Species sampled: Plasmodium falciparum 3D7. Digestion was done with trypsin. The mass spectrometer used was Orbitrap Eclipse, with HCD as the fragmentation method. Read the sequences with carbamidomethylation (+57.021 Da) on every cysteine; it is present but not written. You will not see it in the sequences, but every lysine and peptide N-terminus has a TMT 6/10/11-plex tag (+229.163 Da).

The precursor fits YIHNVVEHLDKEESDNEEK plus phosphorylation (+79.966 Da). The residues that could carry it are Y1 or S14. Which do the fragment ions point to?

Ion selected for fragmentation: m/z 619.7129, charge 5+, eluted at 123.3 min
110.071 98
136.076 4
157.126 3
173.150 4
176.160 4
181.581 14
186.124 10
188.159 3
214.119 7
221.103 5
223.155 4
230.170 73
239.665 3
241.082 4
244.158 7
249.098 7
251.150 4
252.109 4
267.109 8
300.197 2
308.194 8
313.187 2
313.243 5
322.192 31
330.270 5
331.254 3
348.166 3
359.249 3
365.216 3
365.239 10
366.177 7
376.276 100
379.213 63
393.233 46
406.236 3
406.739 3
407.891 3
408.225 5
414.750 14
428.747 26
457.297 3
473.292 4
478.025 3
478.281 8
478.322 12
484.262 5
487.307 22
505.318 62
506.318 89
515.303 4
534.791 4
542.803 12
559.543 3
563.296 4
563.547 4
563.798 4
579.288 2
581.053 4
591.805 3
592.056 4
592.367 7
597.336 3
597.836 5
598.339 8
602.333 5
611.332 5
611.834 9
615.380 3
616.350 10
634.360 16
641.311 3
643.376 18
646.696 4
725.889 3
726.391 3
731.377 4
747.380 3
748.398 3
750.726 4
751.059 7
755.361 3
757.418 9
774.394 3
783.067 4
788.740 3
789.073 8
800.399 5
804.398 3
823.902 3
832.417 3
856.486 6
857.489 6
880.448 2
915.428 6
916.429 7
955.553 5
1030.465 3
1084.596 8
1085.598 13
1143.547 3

The location is S14: YIHNVVEHLDKEES(+79.97)DNEEK. S14, not Y1, is consistent with b4^2+ at 379.213, b1 at 393.233 and b2 at 506.318.

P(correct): 99%
What each peak is: immonium H = 110.071 | immonium Y = 136.076 | int. NV-CO = 186.124 | int. NV = 214.119 | int. IH-CO = 223.155 | cleaved tag = 230.170 | y2-H2O^2+ = 244.158 | int. EH-H2O = 249.098 | int. IH = 251.150 | int. HN = 252.109 | int. EH = 267.109 | b3-H2O^2+ = 313.187 | b3^2+ = 322.192 | int. VEH-H2O = 348.166 | y1-NH3 = 359.249 | a1 = 365.239 | int. VEH = 366.177 | y1 = 376.276 | b4^2+ = 379.213 | b1 = 393.233 | b8^3+ = 407.891 | b5^2+ = 428.747 | int. DK = 473.292 | b6^2+ = 478.281 | a2 = 478.322 | y2-H2O = 487.307 | y2 = 505.318 | b2 = 506.318 | b7^2+ = 542.803 | int. DKE = 602.333 | b8^2+ = 611.332 | a3 = 615.380 | y3-H2O = 616.350 | y3 = 634.360 | b3 = 643.376 | y4-NH3 = 731.377 | y4 = 748.398 | b4 = 757.418 | y9-H3PO4^2+ = 774.394 | b5 = 856.486 | b5 M+1 = 857.489 | b6 = 955.553 | b7 = 1084.596